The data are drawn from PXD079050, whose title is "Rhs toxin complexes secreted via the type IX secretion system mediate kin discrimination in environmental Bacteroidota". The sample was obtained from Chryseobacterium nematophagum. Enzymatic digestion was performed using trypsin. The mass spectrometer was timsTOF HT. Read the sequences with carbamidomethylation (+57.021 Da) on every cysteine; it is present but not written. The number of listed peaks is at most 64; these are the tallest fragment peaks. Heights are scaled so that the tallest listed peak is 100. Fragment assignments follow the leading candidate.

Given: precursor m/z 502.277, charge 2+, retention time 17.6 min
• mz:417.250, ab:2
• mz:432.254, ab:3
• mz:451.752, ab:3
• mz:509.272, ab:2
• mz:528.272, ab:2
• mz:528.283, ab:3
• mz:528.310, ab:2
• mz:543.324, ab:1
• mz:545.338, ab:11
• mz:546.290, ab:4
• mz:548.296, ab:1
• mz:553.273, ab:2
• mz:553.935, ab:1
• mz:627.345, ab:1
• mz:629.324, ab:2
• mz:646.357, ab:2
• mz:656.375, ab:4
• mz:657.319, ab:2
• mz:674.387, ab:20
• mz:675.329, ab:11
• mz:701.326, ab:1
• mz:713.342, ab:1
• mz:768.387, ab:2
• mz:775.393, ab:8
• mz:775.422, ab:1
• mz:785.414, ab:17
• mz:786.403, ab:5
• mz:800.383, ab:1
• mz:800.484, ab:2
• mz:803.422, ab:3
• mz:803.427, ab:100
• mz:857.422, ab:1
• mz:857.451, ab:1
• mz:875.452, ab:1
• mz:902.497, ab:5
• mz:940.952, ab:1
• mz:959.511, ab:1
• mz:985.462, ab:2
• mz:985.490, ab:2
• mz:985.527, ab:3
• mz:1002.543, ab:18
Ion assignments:
432.254,y3 +REK
545.338,y4 +I
674.387,y5 +E
803.427,y6 +E
902.497,y7 +V
451.752,y7++
857.451,b7
528.310,y4-NH3
656.375,y5-H2O
785.414,y6-H2O
786.403,y6-NH3
528.283,int. EEIR
Suggested sequence: TVEEIREK [near certain, 99%]
Mods: none; Elemental formula: C42H74N12O16; Share of listed intensity explained: 68%; Bond coverage: 6 of 7; Protein: GMP synthase [glutamine-hydrolyzing] (guaA, A0A3M7LCH9); Species: Chryseobacterium nematophagum; Neutral mass: 1002.539 Da; Residues the ladder does not order: R6-E7